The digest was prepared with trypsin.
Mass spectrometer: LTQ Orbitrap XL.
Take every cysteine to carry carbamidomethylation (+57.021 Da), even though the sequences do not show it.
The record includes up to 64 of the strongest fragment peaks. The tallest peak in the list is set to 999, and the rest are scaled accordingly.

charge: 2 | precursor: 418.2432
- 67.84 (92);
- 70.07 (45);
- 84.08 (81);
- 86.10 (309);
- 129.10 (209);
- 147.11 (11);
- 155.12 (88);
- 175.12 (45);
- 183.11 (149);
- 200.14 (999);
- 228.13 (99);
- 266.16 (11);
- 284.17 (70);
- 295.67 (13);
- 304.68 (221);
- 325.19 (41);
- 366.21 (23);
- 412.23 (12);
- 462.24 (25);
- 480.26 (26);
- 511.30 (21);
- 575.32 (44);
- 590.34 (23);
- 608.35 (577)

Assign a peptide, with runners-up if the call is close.
NLPVQHK (firm)

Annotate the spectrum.
70.07 immonium P
84.08 immonium K-NH3
86.10 immonium L/I
129.10 y1-H2O
147.11 y1
200.14 a2
228.13 b2
266.16 y2-H2O
284.17 y2
304.68 y5++
325.19 b3
412.23 y3
462.24 internal-PVQH
511.30 y4
608.35 y5

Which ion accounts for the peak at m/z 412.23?
The peak at m/z 412.23 is y3: the last 3 residues (QHK), charge 1+.